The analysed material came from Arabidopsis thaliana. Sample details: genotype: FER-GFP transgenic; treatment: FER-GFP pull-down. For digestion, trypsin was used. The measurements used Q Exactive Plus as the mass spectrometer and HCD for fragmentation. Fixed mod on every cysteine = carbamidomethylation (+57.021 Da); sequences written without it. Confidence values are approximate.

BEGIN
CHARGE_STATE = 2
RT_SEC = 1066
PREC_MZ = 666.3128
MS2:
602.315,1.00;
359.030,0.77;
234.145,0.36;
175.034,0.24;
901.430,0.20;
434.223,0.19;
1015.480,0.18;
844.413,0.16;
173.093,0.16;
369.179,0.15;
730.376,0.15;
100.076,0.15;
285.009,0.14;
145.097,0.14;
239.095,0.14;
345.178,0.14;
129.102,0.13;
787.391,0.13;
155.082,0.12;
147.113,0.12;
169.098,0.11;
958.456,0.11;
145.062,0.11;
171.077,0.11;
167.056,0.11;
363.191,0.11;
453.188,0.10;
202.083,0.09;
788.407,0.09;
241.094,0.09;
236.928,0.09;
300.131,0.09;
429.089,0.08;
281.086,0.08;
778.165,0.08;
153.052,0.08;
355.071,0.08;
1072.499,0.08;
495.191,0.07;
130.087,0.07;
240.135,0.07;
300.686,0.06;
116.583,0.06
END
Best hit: ATSGGGGGGGAPAAESK
Confidence: 99%
Calculated monoisotopic mass: 1330.6113 Da
Mass error: -0.2 ppm
Bonds covered: 13 of 16
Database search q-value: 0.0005
Specificity: one end was not made by the enzyme
Order not fixed by the main ion series: A1-T2, G10-A11, P12-A13
Ion assignments:
m/z 129.10: y1-H2O+
m/z 130.09: y1-NH3+
m/z 145.06: int SG
m/z 145.10: a2+
m/z 147.11: y1+
m/z 155.08: b2-H2O+
m/z 169.10: int AP
m/z 173.09: b2+
m/z 202.08: int SGG
m/z 234.15: y2+
m/z 240.14: int APA
m/z 345.18: y3-H2O+
m/z 363.19: y3+
m/z 369.18: int PAAE
m/z 434.22: y4+
m/z 602.32: y6+
m/z 730.38: y8+
m/z 787.39: y9+
m/z 844.41: y10+
m/z 901.43: y11+
m/z 958.46: y12+
m/z 1015.48: y13+
m/z 1072.50: y14+